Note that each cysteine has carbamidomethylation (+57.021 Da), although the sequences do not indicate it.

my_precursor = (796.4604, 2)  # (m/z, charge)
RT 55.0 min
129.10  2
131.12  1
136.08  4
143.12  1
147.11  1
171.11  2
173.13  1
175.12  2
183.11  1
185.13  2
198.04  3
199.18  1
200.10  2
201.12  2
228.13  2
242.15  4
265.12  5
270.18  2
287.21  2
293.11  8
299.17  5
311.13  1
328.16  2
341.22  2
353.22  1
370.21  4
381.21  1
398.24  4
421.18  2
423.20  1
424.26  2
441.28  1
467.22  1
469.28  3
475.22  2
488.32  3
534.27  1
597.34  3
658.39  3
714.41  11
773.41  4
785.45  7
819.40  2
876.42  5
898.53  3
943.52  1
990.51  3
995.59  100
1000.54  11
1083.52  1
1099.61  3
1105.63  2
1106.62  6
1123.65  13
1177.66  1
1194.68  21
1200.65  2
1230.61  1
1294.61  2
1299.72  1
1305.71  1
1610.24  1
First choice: VGLQAQPIAPELVTR
Confidence: very high
Mods: none
Monoisotopic mass: 1590.9093 Da
Error: -1.9 ppm
Explained intensity: 72%
Bond coverage: 9 of 14
Measured neutral mass: 1590.906 Da
Order not shown by the fragments: V1-L3, P10-E11, L12-T14
Identified fragments:
* 129.10 = a2
* 143.12 = internal-GL-28
* 171.11 = internal-GL
* 173.13 = internal-VT-28
* 175.12 = y1
* 183.11 = internal-VT-18
* 185.13 = internal-IA
* 200.10 = internal-QA
* 201.12 = internal-VT
* 242.15 = internal-LQ
* 270.18 = b3
* 299.17 = internal-GLQ
* 328.16 = internal-QAQ
* 370.21 = internal-GLQA
* 381.21 = b4-17
* 398.24 = b4
* 441.28 = a5
* 469.28 = b5
* 488.32 = y4
* 597.34 = b6
* 714.41 = y6
* 785.45 = y7
* 898.53 = y8
* 995.59 = y9
* 1105.63 = y10-18
* 1106.62 = y10-17
* 1123.65 = y10
* 1177.66 = y11-17
* 1194.68 = y11
* 1299.72 = b13-17
* 1305.71 = y12-17

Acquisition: The analysed material came from Schistosoma mansoni. Sample conditions: material: esophageal fragment of adult worm; time: adult, 45 days after mouse infection. The peptides result from digestion with trypsin. The data come from Q Exactive HF.